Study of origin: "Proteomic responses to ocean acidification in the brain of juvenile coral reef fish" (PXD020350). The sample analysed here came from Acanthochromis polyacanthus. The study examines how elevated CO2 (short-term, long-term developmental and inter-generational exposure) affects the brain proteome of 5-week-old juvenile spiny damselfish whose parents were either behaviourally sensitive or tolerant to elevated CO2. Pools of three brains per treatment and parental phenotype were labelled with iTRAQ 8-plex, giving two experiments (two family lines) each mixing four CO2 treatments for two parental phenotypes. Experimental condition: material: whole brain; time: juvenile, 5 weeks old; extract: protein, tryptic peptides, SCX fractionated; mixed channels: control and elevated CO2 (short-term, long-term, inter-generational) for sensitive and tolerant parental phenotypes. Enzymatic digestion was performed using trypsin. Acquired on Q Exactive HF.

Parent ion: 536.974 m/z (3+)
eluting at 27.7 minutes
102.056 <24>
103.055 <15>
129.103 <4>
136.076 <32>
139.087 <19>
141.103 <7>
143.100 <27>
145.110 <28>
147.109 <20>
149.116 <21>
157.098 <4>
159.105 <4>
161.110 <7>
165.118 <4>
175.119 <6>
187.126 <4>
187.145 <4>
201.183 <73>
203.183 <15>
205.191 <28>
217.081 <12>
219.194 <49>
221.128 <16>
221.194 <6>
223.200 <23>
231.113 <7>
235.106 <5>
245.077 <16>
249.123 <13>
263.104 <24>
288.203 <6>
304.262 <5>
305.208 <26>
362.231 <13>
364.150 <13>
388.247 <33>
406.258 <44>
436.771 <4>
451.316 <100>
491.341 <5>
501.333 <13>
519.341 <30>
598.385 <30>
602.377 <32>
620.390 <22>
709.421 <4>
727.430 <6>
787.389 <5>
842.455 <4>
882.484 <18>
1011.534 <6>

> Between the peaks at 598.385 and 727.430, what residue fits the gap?
The spacing comes out at 129.045. That corresponds to glutamate (E), residue mass 129.043.

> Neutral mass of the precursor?
1607.900 Da, the result of (m/z minus 1.00728) times 3.

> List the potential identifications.
  [iTRAQ8plex]-TITFDEFK[iTRAQ8plex] (confident)

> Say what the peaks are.
451.316 y(1), 598.385 y(2), 727.430 y(3), 842.455 y(4), 406.258 b(1), 519.341 b(2), 620.390 b(3), 882.484 b(5), 1011.534 b(6), 709.421 y(3)-H2O, 501.333 b(2)-H2O, 602.377 b(3)-H2O, 491.341 a(2), 364.150 internal-TFD, 102.056 imm(E)

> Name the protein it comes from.
Tubulin polymerization promoting protein (A0A3Q1HL44), residues 152 to 159.

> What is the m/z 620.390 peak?
m/z 620.390 is due to b(3), that is, the first 3 residues (TIT), charge 1+.

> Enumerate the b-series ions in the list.
b1, b2, b3, b5 and b6.